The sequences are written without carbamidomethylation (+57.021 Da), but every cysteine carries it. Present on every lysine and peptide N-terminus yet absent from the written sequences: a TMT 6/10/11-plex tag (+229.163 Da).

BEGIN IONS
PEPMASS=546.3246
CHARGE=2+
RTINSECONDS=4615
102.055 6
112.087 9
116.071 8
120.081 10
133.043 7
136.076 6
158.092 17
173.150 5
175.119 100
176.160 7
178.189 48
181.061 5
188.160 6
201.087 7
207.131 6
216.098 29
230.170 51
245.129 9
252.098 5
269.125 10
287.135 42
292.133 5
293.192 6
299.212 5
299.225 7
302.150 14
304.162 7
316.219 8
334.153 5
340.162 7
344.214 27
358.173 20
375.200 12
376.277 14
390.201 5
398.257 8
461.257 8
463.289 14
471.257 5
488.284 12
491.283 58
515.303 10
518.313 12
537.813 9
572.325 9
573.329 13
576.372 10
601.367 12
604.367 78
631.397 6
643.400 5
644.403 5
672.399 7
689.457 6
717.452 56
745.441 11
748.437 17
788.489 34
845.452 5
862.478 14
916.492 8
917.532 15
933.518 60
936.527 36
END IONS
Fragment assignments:
175.119  y1
304.162  y2
375.200  y3
488.284  y4
601.367  y5
748.437  y6
344.214  b1
491.283  b2
604.367  b3
717.452  b4
788.489  b5
917.532  b6
158.092  y1-17
287.135  y2-17
358.173  y3-17
471.257  y4-17
316.219  a1
463.289  a2
576.372  a3
689.457  a4
537.813  p-17(2+)
201.087  internal AE
102.055  immonium E
112.087  immonium R-17
120.081  immonium F
230.170  cleaved tag
What it could be:
1. NFLLAER - 99%
Formula: C47[13C]4H83N12[15N]O13 | Intensity explained: 60% | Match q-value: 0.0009 | From protein: Regulatory-associated protein of mTOR (RPTOR, Q8N122) | Protein positions: 349-355 | Taxon: Homo sapiens | Stretches of unproven order: none

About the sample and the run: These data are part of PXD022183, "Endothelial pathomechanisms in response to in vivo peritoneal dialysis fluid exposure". The sample analysed here came from Homo sapiens. The protein sample was treated with trypsin for digestion. How were the spectra acquired? On Q Exactive, using HCD.